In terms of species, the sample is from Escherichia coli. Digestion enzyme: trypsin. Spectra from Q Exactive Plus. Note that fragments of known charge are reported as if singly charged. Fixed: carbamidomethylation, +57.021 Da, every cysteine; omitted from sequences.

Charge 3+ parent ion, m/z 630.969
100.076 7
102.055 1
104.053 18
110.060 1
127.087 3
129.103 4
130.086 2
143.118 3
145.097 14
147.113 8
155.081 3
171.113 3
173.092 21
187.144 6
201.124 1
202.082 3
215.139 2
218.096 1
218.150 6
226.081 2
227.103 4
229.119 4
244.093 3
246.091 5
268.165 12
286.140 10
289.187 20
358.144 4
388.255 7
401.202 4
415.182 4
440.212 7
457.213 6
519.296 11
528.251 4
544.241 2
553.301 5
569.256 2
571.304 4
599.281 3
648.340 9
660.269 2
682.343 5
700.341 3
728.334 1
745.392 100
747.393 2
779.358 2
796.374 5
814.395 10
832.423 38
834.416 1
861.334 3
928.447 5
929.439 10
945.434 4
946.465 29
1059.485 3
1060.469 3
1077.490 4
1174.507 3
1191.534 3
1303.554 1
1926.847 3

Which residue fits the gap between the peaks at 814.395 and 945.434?
The spacing of 131.039 matches methionine (M), whose residue mass is 131.040.

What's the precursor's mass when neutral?
Using (m/z − 1.00728) × 3, the mass is 1889.885 Da.

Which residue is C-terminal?
Lysine [K].

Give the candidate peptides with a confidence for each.
ATIDGLENMNSPEMVAAK (very strong, 99%)

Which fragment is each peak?
y1	147.113
y2	218.150
y3	289.187
y3^2	145.097
y4	388.255
y5	519.296
y6	648.340
y7	745.392
y8	832.423
y9	946.465
b2	173.092
b4	401.202
b6	571.304
b8	814.395
b9	945.434
b10	1059.485
y1-H2O	129.103
y1-NH3	130.086
y2-NH3	201.124
y9-H2O	928.447
y9-NH3	929.439
y12-NH3	1303.554
b2-H2O	155.081
b3-H2O	268.165
b5-H2O	440.212
b6-H2O	553.301
b7-H2O	682.343
internal GL-CO	143.118
internal GL	171.113
internal TI-CO	187.144
internal NS	202.082
internal TI	215.139
internal NM-CO	218.096
internal EN-H2O	226.081
internal PE	227.103
internal ID	229.119
internal EN	244.093
internal NM	246.091
internal IDG	286.140
internal PEM	358.144
internal DGLE	415.182
internal PEMV	457.213
internal PEMVA	528.251
immonium E	102.055
immonium M	104.053

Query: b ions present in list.
b2, b4, b6, b8, b9 and b10.